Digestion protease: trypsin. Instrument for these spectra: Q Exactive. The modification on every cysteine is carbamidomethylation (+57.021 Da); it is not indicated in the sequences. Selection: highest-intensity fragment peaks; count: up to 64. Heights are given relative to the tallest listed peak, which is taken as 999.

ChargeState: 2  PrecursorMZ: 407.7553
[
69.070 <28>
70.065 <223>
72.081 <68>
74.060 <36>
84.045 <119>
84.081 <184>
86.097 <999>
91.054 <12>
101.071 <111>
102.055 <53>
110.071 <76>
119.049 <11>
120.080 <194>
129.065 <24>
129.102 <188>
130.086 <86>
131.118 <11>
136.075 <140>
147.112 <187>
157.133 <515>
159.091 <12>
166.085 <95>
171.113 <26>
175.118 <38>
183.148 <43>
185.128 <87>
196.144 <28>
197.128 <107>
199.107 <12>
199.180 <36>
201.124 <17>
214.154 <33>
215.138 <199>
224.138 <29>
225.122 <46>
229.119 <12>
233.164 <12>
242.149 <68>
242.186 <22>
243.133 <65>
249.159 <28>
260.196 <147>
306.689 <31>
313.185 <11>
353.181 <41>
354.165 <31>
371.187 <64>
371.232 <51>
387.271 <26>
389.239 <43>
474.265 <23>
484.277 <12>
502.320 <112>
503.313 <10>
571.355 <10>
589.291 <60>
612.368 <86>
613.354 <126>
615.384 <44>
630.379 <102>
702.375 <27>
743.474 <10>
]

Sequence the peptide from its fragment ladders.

The precursor at m/z 407.7553 with charge 2+ has a neutral mass of 813.496 Da.

The y ladder begins at 19.018 (water plus a proton) and is read from the C-terminus:
y1 147.112: +128.094 = K
y2 260.196: +113.084 = L/I
y3 389.239: +129.043 = E
y4 502.320: +113.081 = L/I
y5 630.379: +128.059 = Q
Spacing between the final y ion and MH+: 184.12 = tentatively A + L/I, order unknown

b fragments, read from the N-terminus, starting with one proton (1.007):
b2 185.128: +184.121 = tentatively A + L/I, order unknown
b3 313.185: +128.057 = Q

That gives [184.121 Da]QLELK; these steps do not settle the rest. L is written for L/I.

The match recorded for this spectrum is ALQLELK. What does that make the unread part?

184.121 Da is AL, whose residues add up to 184.121.
Peptide mass: 813.496 Da (calculated).

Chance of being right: 0.99
Labelled peaks:
147.112	y1
260.196	y2
389.239	y3
502.320	y4
630.379	y5
185.128	b2
313.185	b3
129.102	y1-H2O
130.086	y1-NH3
242.186	y2-H2O
371.232	y3-H2O
612.368	y5-H2O
613.354	y5-NH3
306.689	y5-H2O++
157.133	a2
214.154	LQ-CO internal
215.138	LE-CO internal
225.122	LE-H2O internal
242.149	LQ internal
243.133	LE internal
484.277	LQLE internal
84.045	imm. E-H2O
84.081	imm. K-NH3
86.097	imm. L/I
101.071	imm. Q
102.055	imm. E